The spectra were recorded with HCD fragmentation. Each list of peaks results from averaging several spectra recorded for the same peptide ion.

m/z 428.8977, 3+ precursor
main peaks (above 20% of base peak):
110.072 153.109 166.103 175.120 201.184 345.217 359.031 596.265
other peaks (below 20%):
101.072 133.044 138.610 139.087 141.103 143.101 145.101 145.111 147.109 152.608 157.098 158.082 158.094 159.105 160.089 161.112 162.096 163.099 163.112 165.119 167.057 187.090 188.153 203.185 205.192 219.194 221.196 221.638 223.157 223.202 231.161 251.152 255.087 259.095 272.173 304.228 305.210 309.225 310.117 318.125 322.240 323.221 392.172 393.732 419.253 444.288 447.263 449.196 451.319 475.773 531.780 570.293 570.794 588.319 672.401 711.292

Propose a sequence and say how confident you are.
(itraq8)-RLDFGGC(cam)R
Probability: 99%

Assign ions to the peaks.
133.044	immonium C(cam)
158.094	y1-17
175.120	y1
231.161	b1^2+
305.210	intact tag
318.125	y2-17
345.217	b3^2+
392.172	y3
447.263	b5^2+
449.196	y4
475.773	b6^2+
596.265	y5
672.401	b3-17
711.292	y6

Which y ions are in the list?
y1, y3, y4, y5 and y6.